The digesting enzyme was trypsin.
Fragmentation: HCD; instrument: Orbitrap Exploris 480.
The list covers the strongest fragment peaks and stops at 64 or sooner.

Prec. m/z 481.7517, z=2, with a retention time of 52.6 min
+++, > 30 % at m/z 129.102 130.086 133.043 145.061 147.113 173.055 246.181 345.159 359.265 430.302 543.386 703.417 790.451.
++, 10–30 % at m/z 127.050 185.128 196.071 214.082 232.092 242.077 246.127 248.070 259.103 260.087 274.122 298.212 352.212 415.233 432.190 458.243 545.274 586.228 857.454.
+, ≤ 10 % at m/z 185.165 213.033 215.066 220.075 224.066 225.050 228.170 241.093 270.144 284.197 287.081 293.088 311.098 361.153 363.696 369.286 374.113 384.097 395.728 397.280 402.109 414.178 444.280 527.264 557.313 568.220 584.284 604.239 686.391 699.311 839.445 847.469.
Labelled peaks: 147.113 y1 +K, 246.181 y2 +V, 359.265 y3 +L, 430.302 y4 +A, 543.386 y5 +L, 703.417 y6 +C(cam), 352.212 y6++, 790.451 y7 +S, 395.728 y7++, 847.469 y8 +G, 173.055 b2 +DG, 260.087 b3 +S, 604.239 b6 +C(cam)LA, 129.102 y1-H2O, 130.086 y1-NH3, 228.170 y2-H2O, 686.391 y6-NH3, 415.233 y8-H2O++, 242.077 b3-H2O, 402.109 b4-H2O, 586.228 b6-H2O, 699.311 b7-H2O, 145.061 a2, 232.092 a3, 185.128 int. LA, 220.075 int. SC(cam)-CO, 246.127 int. C(cam)L-CO, 248.070 int. SC(cam), 274.122 int. C(cam)L, 284.197 int. ALV, 298.212 int. LAL, 345.159 int. C(cam)LA, 361.153 int. SC(cam)L, 397.280 int. LALV, 432.190 int. SC(cam)LA, 458.243 int. C(cam)LAL, 133.043 Imm-C(cam)
Putative peptide: DGSC(cam)LALVK
P(correct): 99%
Modified residues: carbamidomethylation on C4
Monoisotopic mass: 961.4903 Da
Mass error: -1.5 ppm
Peptide ends: one end was not made by the enzyme
Order not shown by the fragments: none